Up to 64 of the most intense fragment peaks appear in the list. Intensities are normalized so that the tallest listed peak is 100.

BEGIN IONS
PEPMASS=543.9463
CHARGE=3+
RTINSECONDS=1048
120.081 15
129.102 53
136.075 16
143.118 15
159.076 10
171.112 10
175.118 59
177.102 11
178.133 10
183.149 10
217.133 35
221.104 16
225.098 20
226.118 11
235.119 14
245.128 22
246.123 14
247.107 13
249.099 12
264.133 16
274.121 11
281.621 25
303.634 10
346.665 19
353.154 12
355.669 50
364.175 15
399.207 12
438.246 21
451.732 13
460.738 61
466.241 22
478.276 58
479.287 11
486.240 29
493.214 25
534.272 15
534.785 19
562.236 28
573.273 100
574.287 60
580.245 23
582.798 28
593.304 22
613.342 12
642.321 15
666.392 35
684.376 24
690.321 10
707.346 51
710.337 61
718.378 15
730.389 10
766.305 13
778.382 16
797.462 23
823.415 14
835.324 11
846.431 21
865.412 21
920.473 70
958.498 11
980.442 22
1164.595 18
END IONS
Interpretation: LSQHPFPLHSSSHR
Conf.: 0.99
Theoretical neutral mass: 1628.8172 Da
Share of listed intensity explained: 51%
Cleavages seen: 9 of 13
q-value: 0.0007
Source protein: Probable JmjC domain-containing histone demethylation protein 2C (JMJD1C, Q15652)
Position in protein: 733-746
Protein's organism: Homo sapiens
Neutral mass: 1628.817 Da
Fragment ions: 175.118 -> y_1; 399.207 -> y_3; 486.240 -> y_4; 573.273 -> y_5; 710.337 -> y_6; 355.669 -> y_6(2+); 823.415 -> y_7; 920.473 -> y_8; 460.738 -> y_8(2+); 534.272 -> y_9(2+); 1164.595 -> y_10; 582.798 -> y_10(2+); 466.241 -> b_4; 346.665 -> y_6-18(2+); 451.732 -> y_8-18(2+); 574.287 -> y_10-17(2+); 642.321 -> y_11-18(2+); 438.246 -> a_4; 217.133 -> PF-28 internal; 225.098 -> HS internal; 235.119 -> HP internal; 245.128 -> PF internal; 353.154 -> SQH internal; 120.081 -> immonium F

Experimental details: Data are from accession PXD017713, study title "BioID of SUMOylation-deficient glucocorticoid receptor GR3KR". Sample species: Homo sapiens. Experimental condition: strain: Flp-In 293 T-REx; material: cells; genotype: BirA*-GR3KR SUMOylation-deficient glucocorticoid receptor (K277,293,703R), tetracycline-inducible; treatment: dexamethasone; time: 6 h; extract: Strep-Tactin biotin pull-down. Digestion was done with trypsin. Setup: LTQ Orbitrap Elite, HCD.